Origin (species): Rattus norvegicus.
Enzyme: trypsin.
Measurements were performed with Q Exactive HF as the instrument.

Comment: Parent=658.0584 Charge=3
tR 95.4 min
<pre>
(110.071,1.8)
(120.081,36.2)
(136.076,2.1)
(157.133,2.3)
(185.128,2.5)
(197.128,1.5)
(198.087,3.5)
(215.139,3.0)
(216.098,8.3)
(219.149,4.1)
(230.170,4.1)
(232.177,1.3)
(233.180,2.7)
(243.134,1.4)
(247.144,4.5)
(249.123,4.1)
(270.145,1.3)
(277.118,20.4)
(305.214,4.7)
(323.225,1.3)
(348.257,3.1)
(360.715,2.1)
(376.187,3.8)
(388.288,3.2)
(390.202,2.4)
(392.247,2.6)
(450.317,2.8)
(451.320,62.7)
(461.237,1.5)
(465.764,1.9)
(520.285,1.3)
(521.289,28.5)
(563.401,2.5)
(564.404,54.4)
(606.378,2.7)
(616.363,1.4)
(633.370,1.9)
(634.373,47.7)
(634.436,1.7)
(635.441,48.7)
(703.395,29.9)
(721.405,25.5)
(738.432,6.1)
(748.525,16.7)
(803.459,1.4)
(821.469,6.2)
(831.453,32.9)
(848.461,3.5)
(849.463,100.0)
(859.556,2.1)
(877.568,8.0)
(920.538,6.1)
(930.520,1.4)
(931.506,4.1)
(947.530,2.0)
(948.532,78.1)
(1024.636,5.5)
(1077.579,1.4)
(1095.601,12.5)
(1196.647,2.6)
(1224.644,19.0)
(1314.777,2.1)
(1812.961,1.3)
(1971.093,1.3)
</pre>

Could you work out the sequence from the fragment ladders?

A precursor at m/z 658.0584 with charge 3+ means a neutral mass of 1971.153 Da.

y ions read from the C-terminal end; the starting point is water plus a proton (19.018):
y1 451.320: +432.302 = K(+304.21)
y2 564.404: +113.084 = L/I
y3 635.441: +71.037 = A
y4 748.525: +113.084 = L/I
y5 877.568: +129.043 = E
y6 1024.636: +147.068 = F
Remainder from the last y ion to MH+: 947.52 = residues left unassigned

b ions in order from the N-terminus, measured from a proton (1.007):
b1 392.247: +391.240 = S with the terminal +304.21
b2 521.289: +129.042 = E
b3 634.373: +113.084 = L/I
b4 721.405: +87.032 = S
b5 849.463: +128.058 = Q
b6 948.532: +99.069 = V
b7 1095.601: +147.069 = F
b8 1224.644: +129.043 = E

It matches (tmtpro)-SEISQVFEIALK(tmtpro), which is 1971.154 Da by calculation. The ladders do not distinguish L from I.

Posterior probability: 99%
What each peak is: [(849.463, "b5"), (948.532, "b6"), (451.320, "y1"), (564.404, "y2"), (635.441, "y3"), (634.373, "b3"), (120.081, "imm(F)"), (831.453, "b5-H2O"), (703.395, "b4-H2O"), (521.289, "b2"), (721.405, "b4"), (277.118, "internal-FE"), (1224.644, "b8"), (748.525, "y4"), (1095.601, "b7"), (216.098, "internal-SQ"), (877.568, "y5"), (821.469, "a5"), (920.538, "a6"), (1024.636, "y6"), (305.214, "tag ion"), (247.144, "internal-VF"), (249.123, "internal-FE-CO"), (219.149, "internal-VF-CO"), (931.506, "b6-NH3"), (376.187, "internal-VFE"), (198.087, "internal-SQ-H2O"), (215.139, "internal-EI-CO"), (606.378, "a3"), (392.247, "b1"), (1196.647, "a8"), (185.128, "internal-IA"), (390.202, "internal-FEI"), (157.133, "internal-IA-CO"), (859.556, "y5-H2O"), (461.237, "internal-FEIA"), (243.134, "internal-EI"), (616.363, "b3-H2O"), (930.520, "b6-H2O")]